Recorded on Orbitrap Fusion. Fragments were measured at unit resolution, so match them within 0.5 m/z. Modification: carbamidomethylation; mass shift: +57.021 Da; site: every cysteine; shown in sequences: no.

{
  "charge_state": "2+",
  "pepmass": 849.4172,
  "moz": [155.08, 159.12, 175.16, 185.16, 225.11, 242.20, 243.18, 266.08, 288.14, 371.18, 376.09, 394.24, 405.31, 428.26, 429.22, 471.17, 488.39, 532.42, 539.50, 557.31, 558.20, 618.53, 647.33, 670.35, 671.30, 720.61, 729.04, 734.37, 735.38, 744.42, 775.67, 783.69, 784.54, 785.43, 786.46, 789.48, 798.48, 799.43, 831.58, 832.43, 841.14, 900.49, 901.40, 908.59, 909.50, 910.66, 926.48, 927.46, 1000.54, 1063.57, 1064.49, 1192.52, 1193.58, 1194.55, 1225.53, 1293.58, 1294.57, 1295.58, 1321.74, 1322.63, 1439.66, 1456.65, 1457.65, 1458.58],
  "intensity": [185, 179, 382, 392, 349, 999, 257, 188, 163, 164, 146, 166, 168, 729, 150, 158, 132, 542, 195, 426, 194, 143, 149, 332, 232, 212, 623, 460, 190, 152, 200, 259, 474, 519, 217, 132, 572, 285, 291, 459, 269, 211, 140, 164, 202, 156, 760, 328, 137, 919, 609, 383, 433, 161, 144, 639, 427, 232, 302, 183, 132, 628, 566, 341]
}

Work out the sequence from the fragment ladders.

Converting the precursor at m/z 849.4172 (2+) to neutral mass gives 1696.820 Da.

y ions read from the C-terminal end; the starting point is water plus a proton (19.018):
y? 185.16: +166.14 = a gap of unknown composition
y? 371.18: +186.02 = W
y? 428.26: +57.08 = G
y? 557.31: +129.05 = E
y? 670.35: +113.04 = L/I
y? 798.48: +128.13 = K/Q
y? 926.48: +128.00 = K/Q
y? 1063.57: +137.09 = H
y? 1192.52: +128.95 = E
y? 1293.58: +101.06 = T
y? 1456.65: +163.07 = Y
Subtract the last y ion from the whole peptide (MH+): 241.18 = possibly K/Q + L/I (order not shown)

b series, N-terminal end first, starting from the mass of a proton (1.007):
b2 242.20: +241.19 = possibly K/Q + L/I (order not shown)
b3 405.31: +163.11 = Y
b? 900.49: +495.18 = a gap of unknown composition

So far the sequence reads [241.19]YTEH(K/Q)(K/Q)LEGW[166.14], with masses in place of the unread parts. Each L may be isoleucine.

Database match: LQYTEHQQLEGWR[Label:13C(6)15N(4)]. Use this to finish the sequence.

241.19 Da is LQ, whose residues add up to 241.143.
166.14 Da is R[Label:13C(6)15N(4)], whose residues add up to 166.109.
The whole peptide comes to 1696.820 Da, against 1696.820 measured.

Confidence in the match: 0.99
Ion assignments:
* 159.12 = imm(W)
* 185.16 = y1
* 225.11 = b2-17
* 242.20 = b2
* 371.18 = y2
* 405.31 = b3
* 428.26 = y3
* 429.22 = y3 iso1
* 488.39 = b4-18
* 532.42 = y8^2
* 557.31 = y4
* 558.20 = y4 iso1
* 647.33 = y10^2
* 670.35 = y5
* 729.04 = y11^2
* 744.42 = a6
* 798.48 = y6
* 799.43 = y6 iso1
* 900.49 = b7
* 901.40 = b7 iso1
* 909.50 = y7-17
* 926.48 = y7
* 927.46 = y7 iso1
* 1000.54 = a8
* 1063.57 = y8
* 1064.49 = y8 iso1
* 1192.52 = y9
* 1293.58 = y10
* 1294.57 = y10 iso1
* 1439.66 = y11-17
* 1456.65 = y11
* 1457.65 = y11 iso1